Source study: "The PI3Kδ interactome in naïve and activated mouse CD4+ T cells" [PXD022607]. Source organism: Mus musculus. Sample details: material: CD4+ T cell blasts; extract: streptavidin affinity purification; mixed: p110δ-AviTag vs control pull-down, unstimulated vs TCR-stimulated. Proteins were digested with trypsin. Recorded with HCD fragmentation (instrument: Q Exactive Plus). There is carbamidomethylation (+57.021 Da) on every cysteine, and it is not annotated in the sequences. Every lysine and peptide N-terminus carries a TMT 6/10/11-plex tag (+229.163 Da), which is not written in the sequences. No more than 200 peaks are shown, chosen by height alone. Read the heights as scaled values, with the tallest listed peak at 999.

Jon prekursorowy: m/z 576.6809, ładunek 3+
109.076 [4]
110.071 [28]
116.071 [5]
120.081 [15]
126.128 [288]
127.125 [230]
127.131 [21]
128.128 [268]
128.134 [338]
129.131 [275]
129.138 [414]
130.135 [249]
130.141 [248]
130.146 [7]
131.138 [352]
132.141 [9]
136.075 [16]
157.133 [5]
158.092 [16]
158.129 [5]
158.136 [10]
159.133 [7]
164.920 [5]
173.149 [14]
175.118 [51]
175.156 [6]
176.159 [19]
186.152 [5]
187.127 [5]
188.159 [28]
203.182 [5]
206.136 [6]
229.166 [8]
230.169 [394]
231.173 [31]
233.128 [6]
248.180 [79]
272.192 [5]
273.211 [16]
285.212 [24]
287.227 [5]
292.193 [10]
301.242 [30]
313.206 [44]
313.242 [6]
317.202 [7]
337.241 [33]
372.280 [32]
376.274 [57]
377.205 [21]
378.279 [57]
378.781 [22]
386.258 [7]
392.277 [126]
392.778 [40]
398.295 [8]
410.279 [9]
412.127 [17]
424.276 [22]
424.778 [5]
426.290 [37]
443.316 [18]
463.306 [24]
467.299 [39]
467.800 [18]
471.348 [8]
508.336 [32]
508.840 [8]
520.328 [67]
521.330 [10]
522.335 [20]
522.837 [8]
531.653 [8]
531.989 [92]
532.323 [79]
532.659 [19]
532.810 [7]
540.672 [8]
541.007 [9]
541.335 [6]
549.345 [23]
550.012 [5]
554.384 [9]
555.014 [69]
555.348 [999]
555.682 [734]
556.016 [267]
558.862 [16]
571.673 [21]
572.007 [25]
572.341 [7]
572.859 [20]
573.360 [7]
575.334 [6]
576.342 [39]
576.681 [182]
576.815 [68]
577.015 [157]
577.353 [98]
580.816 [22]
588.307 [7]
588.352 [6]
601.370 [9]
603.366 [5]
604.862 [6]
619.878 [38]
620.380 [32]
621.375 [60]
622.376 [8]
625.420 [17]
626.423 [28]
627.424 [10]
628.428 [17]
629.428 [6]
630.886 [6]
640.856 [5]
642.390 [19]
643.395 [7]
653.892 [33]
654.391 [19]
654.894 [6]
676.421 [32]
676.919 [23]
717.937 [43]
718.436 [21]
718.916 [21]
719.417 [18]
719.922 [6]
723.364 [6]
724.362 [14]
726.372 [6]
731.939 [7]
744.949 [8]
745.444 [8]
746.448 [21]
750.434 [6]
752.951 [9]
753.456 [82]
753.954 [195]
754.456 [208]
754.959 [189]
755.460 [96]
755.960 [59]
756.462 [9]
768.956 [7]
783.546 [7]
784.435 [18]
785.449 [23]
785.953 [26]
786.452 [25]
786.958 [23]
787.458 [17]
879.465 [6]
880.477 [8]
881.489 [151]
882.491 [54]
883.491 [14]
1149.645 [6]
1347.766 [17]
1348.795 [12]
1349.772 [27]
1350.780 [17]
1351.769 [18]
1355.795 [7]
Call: M(ox)LKPYTGSK (90%)
Modifications: oxidation on M1
Elemental formula: C70[13C]12H137N14[15N]3O20S
Explained intensity: 68%
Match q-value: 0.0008
Taxon: Mus musculus
Precursor neutral mass: 1727.021 Da
Residues whose order the peaks leave open: none
Peak labels:
555.348: parent-CH4SO+++
555.682: parent-CH4SO+++ isotope
129.138: tag reporter
230.169: whole tag
131.138: tag reporter
128.134: tag reporter
126.128: tag reporter
129.131: tag reporter
128.128: tag reporter
556.016: parent-CH4SO+++ 2nd isotope
130.135: tag reporter
130.141: tag reporter
127.125: tag reporter
576.681: parent+++
577.015: parent+++ isotope
881.489: y6
577.353: parent+++ 2nd isotope
520.328: y3
621.375: y4
376.274: y1
882.491: y6 isotope
619.878: y7++
426.290: b2-CH4SO
676.421: y8++
620.380: y7++ isotope
231.173: whole tag isotope
463.306: y2
676.919: y8++ isotope
424.276: b3++
377.205: b1
127.131: tag reporter
784.435: y5
136.075: immonium Y
883.491: y6 2nd isotope
521.330: y3 isotope
132.141: tag reporter isotope
622.376: y4 isotope
130.146: tag reporter
783.546: b3-CH4SO
604.862: b6++
603.366: y4-H2O
424.778: b3++ isotope